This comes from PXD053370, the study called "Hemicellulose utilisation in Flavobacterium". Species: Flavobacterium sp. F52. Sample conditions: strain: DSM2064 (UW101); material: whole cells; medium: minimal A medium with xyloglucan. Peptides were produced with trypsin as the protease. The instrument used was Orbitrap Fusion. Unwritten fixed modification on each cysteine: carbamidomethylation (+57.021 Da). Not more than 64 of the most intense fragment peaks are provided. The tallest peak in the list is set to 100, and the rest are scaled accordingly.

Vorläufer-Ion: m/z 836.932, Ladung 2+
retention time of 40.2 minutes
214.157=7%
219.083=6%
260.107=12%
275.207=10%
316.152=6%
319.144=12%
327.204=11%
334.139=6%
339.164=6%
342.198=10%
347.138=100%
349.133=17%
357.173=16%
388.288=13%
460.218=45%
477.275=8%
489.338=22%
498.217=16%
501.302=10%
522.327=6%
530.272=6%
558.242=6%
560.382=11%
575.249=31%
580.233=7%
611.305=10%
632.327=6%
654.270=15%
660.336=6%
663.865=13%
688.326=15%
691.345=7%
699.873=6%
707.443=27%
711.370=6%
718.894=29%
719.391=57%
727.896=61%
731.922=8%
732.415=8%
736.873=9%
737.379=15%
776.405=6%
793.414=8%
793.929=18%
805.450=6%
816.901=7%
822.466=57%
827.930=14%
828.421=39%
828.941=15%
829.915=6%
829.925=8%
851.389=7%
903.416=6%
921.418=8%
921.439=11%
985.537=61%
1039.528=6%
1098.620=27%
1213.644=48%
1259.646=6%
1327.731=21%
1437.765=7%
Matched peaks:
y2: 275.207
y3: 388.288
y4: 489.338
y5: 560.382
y6: 707.443
y7: 822.466
y8: 985.537
y9: 1098.620
y10: 1213.644
y11²⁺: 663.865
y12²⁺: 727.896
y13²⁺: 793.414
b2: 219.083
b3: 347.138
b4: 460.218
b5: 575.249
b6: 688.326
b7: 851.389
y7-NH3: 805.450
y12-NH3: 1437.765
y12-H2O²⁺: 718.894
y12-NH3²⁺: 719.391
a3: 319.144
a6: 660.336
precursor-H2O²⁺: 827.930
precursor-NH3²⁺: 828.421
internal-MQ: 260.107
internal-DFA: 334.139
internal-QID: 357.173
Potential peptides: {"SMQIDLYDFATLKK": 0.99}
Elemental formula: C76H121N17O23S
Calculated mass: 1671.8542 Da
Backbone bonds with an ion: 12 of 13
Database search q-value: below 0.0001
Residues whose order the peaks leave open: none